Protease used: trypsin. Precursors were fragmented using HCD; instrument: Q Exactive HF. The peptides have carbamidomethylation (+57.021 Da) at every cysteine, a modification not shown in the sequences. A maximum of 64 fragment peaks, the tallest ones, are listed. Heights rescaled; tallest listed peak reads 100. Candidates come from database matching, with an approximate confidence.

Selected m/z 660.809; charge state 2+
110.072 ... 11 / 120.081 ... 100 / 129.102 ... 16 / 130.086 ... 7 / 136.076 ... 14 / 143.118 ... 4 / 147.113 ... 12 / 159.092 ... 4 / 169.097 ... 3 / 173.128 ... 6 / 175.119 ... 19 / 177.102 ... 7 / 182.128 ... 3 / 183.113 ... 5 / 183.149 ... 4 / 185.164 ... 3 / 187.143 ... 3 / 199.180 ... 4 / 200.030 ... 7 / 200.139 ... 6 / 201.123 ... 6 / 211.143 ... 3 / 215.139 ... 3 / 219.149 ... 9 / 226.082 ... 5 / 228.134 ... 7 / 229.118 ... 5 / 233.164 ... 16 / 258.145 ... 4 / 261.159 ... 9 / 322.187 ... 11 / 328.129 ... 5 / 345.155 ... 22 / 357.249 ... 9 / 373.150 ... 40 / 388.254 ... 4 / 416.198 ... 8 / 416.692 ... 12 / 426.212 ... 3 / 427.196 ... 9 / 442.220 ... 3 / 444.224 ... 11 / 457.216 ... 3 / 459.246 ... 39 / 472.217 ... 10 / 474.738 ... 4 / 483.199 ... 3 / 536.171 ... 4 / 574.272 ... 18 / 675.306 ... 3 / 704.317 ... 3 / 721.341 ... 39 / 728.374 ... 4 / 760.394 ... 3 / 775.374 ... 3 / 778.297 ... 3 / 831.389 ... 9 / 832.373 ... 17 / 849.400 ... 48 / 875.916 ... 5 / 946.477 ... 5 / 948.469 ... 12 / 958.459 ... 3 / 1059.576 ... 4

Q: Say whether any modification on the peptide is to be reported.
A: Yes, as follows: cyclisation to pyroglutamate on the N-terminus.

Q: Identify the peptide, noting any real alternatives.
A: (-17.03)-QNFVQFDHFR [0.99]

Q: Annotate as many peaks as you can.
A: {"Imm-F": 120.081, "y(6)": 849.400, "b(3)": 373.150, "y(3)": 459.246, "y(5)": 721.341, "a(3)": 345.155, "y(1)": 175.119, "y(4)": 574.272, "y(6)-17": 832.373, "y(6)-17(2+)": 416.692, "y(7)": 948.469, "Imm-H": 110.072, "a(4)": 444.224, "y(2)": 322.187, "b(4)": 472.217, "y(6)-18": 831.389, "y(6)-18(2+)": 416.198, "internal VQ": 228.134, "internal VQ-28": 200.139, "b(2)": 226.082, "y(7)(2+)": 474.738, "y(5)-17": 704.317, "y(3)-17": 442.220}

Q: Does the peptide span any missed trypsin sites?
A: None present.

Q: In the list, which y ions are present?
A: y1, y2, y3, y4, y5, y6 and y7.

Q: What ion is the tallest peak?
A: The signal at m/z 120.081 corresponds to Imm-F, namely the immonium ion of phenylalanine.